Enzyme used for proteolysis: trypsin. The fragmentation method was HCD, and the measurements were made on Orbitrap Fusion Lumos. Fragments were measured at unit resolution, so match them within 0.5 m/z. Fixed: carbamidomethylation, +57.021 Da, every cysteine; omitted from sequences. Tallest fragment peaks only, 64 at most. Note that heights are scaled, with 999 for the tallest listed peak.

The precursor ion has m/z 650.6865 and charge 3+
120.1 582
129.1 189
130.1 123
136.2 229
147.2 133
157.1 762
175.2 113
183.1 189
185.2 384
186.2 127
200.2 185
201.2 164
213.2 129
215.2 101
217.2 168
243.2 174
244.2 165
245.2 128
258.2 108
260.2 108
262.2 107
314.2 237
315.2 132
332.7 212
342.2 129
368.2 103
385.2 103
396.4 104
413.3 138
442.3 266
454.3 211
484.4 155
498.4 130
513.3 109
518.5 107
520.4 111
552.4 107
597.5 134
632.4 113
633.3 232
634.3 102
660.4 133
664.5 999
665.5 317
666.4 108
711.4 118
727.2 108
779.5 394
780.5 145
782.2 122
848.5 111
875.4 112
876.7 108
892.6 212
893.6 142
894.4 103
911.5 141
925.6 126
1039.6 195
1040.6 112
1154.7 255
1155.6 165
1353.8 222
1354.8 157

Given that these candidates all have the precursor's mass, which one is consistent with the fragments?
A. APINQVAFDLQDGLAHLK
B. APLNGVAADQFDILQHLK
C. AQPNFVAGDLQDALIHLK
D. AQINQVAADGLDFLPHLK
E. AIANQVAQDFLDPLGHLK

AIANQVAQDFLDPLGHLK (E). In terms of matched b and y ions, the counts are 5 for A, 6 for B, 4 for C, 8 for D and 17 for E.

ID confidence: almost certain
Labelled peaks: 120.1 imm(F), 129.1 y1-H2O, 147.2 y1, 157.1 a2, 185.2 b2, 243.2 y2-NH3, 260.2 y2, 342.2 a4, 454.3 y4, 498.4 b5, 520.4 y9++, 597.5 b6, 664.5 y6, 665.5 y6 isotope, 727.2 y13++, 779.5 y7, 780.5 y7 isotope, 892.6 y8, 893.6 y8 isotope, 911.5 b9, 1039.6 y9, 1154.7 y10, 1155.6 y10 isotope, 1353.8 y12, 1354.8 y12 isotope